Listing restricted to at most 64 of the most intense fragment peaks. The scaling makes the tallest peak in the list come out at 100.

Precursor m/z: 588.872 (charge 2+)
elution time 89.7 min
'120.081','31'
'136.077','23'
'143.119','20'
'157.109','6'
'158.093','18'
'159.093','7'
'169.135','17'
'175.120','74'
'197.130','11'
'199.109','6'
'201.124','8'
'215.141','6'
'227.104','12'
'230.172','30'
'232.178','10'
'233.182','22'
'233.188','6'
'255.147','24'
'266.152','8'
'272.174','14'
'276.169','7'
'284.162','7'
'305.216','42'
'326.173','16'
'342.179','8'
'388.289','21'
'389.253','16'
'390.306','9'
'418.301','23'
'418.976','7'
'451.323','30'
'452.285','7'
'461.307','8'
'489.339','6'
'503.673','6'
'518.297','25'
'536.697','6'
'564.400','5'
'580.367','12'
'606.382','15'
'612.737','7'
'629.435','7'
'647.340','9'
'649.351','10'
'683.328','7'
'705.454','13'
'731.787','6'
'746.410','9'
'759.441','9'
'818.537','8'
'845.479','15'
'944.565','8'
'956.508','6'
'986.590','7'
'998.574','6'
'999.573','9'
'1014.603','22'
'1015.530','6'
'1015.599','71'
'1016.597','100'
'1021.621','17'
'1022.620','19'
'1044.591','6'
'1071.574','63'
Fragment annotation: {"175.120": "y1", "272.174": "y2", "759.441": "y7", "418.301": "b1", "606.382": "b3", "705.454": "b4", "818.537": "b5", "157.109": "y1-H2O", "158.093": "y1-NH3", "255.147": "y2-NH3", "342.179": "y3-NH3", "390.306": "a1", "305.216": "cleaved tag"}
Candidate: [TMTpro]-LTSVLSPR (prob. 99%)
Chemical formula: C46[13C]7H94N12[15N]2O15
Bond coverage: 6 of 7
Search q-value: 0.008
Species: Mus musculus
Precursor neutral mass: 1175.729 Da

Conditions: Species of origin: Mus musculus. Sample details: run type: fraction series; material: hippocampus; fraction: 15. Cleaved with trypsin. Tandem mass spectra were obtained on Orbitrap Exploris 480 by means of HCD fragmentation.